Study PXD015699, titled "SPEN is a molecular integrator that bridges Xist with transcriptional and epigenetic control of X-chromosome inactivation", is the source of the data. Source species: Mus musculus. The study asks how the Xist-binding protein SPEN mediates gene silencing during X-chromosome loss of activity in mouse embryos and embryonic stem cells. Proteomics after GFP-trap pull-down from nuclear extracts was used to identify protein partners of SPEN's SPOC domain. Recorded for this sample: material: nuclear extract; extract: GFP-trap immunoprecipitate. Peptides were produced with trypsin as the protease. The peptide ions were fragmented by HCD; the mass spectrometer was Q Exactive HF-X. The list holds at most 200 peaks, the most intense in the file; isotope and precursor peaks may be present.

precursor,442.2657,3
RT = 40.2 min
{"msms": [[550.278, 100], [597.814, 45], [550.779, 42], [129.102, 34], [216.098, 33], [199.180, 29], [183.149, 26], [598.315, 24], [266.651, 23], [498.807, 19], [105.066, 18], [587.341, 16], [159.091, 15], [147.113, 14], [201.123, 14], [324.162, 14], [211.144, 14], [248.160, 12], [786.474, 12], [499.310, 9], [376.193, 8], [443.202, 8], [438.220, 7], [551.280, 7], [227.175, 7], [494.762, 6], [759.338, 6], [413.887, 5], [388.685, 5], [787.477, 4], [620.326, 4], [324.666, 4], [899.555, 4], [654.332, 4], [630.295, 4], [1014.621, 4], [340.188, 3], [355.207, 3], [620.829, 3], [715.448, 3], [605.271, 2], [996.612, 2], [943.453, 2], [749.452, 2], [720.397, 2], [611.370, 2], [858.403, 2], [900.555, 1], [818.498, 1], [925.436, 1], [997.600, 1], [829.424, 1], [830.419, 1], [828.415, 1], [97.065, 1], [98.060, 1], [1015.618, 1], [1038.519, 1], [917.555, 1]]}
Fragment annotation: 129.10 is y1-H2O | 147.11 is y1 | 216.10 is b2 | 248.16 is y2 | 340.19 is internal-PLE | 498.81 is y9++ | 499.31 is y9++ isotope | 587.34 is y5 | 786.47 is y7 | 787.48 is y7 isotope | 899.56 is y8 | 900.56 is y8 isotope | 996.61 is y9
Matches:
1) SQLPIAKPLETK (99%)
Chemical formula: C60H105N15O18; Calculated mass: 1323.7762 Da; Share of listed intensity explained: 26%; Bonds covered: 7 of 11; Measured neutral mass: 1323.775 Da